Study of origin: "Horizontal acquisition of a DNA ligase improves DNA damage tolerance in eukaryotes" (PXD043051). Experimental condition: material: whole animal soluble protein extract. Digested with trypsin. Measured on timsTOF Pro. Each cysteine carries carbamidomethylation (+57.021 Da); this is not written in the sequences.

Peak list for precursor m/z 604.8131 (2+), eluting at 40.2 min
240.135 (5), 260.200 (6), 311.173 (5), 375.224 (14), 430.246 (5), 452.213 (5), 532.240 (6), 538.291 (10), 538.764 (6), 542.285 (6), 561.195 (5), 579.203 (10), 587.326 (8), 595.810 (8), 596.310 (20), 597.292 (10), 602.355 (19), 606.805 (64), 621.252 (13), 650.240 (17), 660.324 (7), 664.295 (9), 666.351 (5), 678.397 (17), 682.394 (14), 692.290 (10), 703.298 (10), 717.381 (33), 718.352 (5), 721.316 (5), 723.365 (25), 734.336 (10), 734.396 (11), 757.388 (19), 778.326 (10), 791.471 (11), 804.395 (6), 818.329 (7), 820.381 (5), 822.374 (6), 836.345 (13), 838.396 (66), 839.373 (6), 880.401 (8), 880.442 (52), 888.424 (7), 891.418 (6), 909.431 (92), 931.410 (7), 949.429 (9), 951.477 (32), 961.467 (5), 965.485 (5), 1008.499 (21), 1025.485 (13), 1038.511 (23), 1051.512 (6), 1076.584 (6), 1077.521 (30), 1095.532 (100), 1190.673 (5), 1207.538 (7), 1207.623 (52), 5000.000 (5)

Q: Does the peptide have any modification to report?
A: No, nothing to report.

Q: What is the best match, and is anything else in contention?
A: IGSAYDNIDIK - 0.99

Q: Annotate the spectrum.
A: 240.135 -> b3-H2O+; 260.200 -> y2+; 311.173 -> b4-H2O+; 375.224 -> y3+; 595.810 -> parent-H2O++; 602.355 -> y5+; 717.381 -> y6+; 721.316 -> b7+; 880.442 -> y7+; 931.410 -> b9-H2O+; 949.429 -> b9+; 951.477 -> y8+; 1038.511 -> y9+; 1077.521 -> y10-H2O+; 1095.532 -> y10+

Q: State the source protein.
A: C-terminal-binding protein 2 (EDS130_LOCUS328, A0A813ML21, Adineta ricciae), residues 110 to 120; the same sequence is also encoded elsewhere (other genes: 5).

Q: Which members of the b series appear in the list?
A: b7 and b9.